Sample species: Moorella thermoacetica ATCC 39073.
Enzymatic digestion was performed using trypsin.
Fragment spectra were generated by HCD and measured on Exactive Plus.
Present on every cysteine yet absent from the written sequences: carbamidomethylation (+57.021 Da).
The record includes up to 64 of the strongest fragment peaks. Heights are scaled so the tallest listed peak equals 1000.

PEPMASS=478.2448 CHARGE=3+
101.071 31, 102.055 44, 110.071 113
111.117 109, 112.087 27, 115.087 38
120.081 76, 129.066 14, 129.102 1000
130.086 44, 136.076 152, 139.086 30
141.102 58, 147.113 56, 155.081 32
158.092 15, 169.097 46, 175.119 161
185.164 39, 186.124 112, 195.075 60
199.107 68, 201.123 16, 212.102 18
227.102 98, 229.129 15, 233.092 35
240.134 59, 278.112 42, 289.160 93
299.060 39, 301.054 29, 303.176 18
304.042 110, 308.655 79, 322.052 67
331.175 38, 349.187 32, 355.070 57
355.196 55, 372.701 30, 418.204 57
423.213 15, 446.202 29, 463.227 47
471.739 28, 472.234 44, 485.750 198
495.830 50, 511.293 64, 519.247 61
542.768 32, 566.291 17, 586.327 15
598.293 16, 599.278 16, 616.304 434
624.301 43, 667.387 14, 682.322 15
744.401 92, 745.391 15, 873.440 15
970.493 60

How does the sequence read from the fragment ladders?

The precursor appears at m/z 478.2448 with charge 3+; its neutral mass is 1431.713 Da.

y fragments, read from the C-terminus, starting with one water and one proton (19.018):
y1 175.119: +156.101 = R
y2 289.160: +114.041 = N
y3 418.204: +129.044 = E
y4 519.247: +101.043 = T
y5 616.304: +97.057 = P
y6 744.401: +128.097 = K
y7 873.440: +129.039 = E
y8 970.493: +97.053 = P
End of the y ladder to MH+: 462.23 = a gap, not read here

The b series goes from the N-terminus, and its starting value is a proton (1.007):
b2 186.124: +185.117 = possibly G + K
b3 349.187: +163.063 = Y
b4 463.227: +114.040 = N

Putting the steps together: {185.117}YNPEKPTENR. This is not a full sequence.

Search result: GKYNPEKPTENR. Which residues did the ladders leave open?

GK accounts for the 185.117 gap (calc. 185.116).
Total: 1431.711 Da calculated, 1431.713 Da from the precursor.

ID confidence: very strong, 99%
Peak annotations:
imm E: 102.055
imm R-NH3: 112.087
imm Y: 136.076
y1-NH3: 158.092
b2-NH3: 169.097
y1: 175.119
b2: 186.124
int PT: 199.107
int NP: 212.102
int PE: 227.102
int YN: 278.112
y2: 289.160
y5++: 308.655
b3-H2O: 331.175
b3: 349.187
int PEK: 355.196
y6++: 372.701
y3: 418.204
b4-NH3: 446.202
b4: 463.227
precursor-H2O+++: 472.234
y8++: 485.750
y4: 519.247
y9++: 542.768
y5-H2O: 598.293
y5-NH3: 599.278
y5: 616.304
y10++: 624.301
y6: 744.401
y7: 873.440
y8: 970.493